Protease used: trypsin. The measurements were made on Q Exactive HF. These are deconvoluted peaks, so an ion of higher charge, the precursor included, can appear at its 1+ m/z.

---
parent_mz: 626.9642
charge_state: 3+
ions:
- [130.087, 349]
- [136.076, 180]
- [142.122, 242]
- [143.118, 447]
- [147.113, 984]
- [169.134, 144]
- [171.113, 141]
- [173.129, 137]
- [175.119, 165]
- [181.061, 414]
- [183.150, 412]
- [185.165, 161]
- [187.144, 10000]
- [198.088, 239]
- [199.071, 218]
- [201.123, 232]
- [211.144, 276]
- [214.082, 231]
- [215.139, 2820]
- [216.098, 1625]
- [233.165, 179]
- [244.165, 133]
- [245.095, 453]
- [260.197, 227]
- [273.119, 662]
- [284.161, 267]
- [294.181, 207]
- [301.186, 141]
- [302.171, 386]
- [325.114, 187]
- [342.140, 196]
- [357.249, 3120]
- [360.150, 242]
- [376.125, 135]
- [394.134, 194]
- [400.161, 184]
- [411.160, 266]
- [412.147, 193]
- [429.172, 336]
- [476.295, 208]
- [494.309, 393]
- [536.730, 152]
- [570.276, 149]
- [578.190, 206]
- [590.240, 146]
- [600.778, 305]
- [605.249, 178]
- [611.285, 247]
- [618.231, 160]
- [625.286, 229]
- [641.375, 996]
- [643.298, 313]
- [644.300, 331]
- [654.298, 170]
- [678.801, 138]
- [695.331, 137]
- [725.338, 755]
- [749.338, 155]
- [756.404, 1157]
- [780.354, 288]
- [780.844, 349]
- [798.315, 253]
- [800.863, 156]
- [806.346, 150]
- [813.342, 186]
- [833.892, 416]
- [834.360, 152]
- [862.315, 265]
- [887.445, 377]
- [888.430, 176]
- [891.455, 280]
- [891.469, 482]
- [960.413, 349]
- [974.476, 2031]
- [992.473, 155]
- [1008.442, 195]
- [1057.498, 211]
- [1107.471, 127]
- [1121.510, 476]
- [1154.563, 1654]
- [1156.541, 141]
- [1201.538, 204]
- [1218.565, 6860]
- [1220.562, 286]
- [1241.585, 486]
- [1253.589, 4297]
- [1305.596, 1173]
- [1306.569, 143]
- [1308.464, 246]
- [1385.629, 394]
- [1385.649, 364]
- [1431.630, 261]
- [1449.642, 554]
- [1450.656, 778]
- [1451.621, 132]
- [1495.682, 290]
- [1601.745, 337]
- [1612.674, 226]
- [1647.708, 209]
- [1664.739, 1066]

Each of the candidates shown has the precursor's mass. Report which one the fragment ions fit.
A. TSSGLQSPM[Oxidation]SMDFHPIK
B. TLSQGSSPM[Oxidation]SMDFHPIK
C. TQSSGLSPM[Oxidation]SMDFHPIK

(B)
b and y ion matches: 11 for A, 15 for B and 11 for C.

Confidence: very strong, 99%
What each peak is: 187.144 [a2], 1218.565 [y10], 357.249 [y3], 215.139 [b2], 974.476 [y8], 1154.563 [y10-CH4SO], 216.098 [internal SQ], 1305.596 [y11], 756.404 [y6], 1664.739 [y15], 641.375 [y5], 147.113 [y1], 1450.656 [y13+i], 273.119 [internal SQG], 1449.642 [y13], 1121.510 [y9], 245.095 [internal PM[Oxidation]], 183.150 [internal PI-CO], 494.309 [y4], 302.171 [b3], 887.445 [y7], 1385.649 [y13-CH4SO], 130.087 [y1-NH3], 780.844 [y14-NH3^2], 643.298 [b7-H2O], 600.778 [y10-H2O^2], 780.354 [y14-H2O^2], 211.144 [internal PI], 284.161 [b3-H2O], 1431.630 [y13-H2O], 360.150 [internal SQGS], 198.088 [internal SQ-H2O], 201.123 [internal LS], 260.197 [y2], 1647.708 [y15-NH3], 476.295 [y4-H2O], 578.190 [internal PM[Oxidation]SMD], 1201.538 [y10-NH3], 400.161 [internal DFH], 173.129 [internal LS-CO]